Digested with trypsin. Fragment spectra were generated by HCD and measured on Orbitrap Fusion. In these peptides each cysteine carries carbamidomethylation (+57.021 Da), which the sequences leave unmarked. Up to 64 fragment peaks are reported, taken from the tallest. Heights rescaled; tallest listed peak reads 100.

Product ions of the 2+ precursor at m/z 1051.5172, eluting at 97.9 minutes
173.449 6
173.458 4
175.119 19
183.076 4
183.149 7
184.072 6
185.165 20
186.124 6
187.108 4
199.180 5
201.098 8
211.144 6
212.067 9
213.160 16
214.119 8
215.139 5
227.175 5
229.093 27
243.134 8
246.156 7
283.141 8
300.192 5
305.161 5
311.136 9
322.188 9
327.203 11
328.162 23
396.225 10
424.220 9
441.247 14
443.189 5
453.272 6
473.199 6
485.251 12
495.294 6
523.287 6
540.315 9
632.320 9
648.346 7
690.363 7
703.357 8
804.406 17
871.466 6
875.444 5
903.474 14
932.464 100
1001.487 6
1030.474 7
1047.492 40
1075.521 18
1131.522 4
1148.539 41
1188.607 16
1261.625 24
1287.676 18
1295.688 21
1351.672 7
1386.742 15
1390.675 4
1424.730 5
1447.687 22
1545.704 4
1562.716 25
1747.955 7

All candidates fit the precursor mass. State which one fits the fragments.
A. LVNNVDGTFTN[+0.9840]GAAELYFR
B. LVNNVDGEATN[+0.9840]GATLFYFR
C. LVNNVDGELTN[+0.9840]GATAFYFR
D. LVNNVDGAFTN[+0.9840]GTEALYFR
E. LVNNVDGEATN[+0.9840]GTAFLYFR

Select C (LVNNVDGELTN[+0.9840]GATAFYFR).

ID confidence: 99%
Peaks accounted for:
  932.464 y8
  1148.539 y10
  1047.492 y9
  229.093 int(NN)
  1562.716 y14
  1261.625 y11
  328.162 int(VNN)
  1447.687 y13
  185.165 a2
  175.119 y1
  804.406 y6
  213.160 b2
  441.247 b4
  485.251 y3
  327.203 b3
  424.220 b4-NH3
  540.315 b5
  632.320 y4
  322.188 y2
  201.098 int(NN-CO)
  214.119 int(VN)
  703.357 y5
  243.134 int(EL)
  1030.474 y9-NH3
  523.287 b5-NH3
  186.124 int(VN-CO)
  305.161 y2-NH3
  443.189 int(NNVD)
  875.444 y7
  215.139 int(LT)
  1390.675 y12
  1131.522 y10-NH3